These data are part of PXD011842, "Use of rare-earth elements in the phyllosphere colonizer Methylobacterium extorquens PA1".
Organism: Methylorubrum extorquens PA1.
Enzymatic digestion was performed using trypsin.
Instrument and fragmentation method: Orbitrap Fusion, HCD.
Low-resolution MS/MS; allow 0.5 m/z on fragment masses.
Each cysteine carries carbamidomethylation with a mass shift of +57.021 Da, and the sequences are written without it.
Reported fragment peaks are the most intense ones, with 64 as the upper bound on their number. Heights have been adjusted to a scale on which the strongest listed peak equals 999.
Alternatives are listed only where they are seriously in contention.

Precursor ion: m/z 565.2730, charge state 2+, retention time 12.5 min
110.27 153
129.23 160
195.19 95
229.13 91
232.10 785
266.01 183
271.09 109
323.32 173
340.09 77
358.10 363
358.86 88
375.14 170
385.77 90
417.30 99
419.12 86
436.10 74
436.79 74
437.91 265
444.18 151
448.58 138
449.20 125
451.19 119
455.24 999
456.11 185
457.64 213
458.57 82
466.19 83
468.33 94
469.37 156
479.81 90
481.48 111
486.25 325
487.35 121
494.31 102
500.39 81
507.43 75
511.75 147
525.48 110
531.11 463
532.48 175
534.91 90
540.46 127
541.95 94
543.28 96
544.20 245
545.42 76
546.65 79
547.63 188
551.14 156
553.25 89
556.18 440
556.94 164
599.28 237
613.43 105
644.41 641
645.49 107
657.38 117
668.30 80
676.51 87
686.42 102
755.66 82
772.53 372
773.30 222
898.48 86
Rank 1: YGHQISPDGR - 99%
Modified residues: none; Molecular formula: C48H72N16O16; Calculated monoisotopic mass: 1128.5312 Da; Precursor error: +0.2 ppm; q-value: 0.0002; Observed mass: 1128.531 Da
Peak assignments: 232.10 is y2, 444.18 is y4, 531.11 is y5, 644.41 is y6, 772.53 is y7, 455.24 is y8(2+), 358.10 is b3, 486.25 is b4, 599.28 is b5, 686.42 is b6, 898.48 is b8, 340.09 is b3-18, 668.30 is b6-18, 556.18 is p-18(2+), 487.35 is b4 13C, 645.49 is y6 13C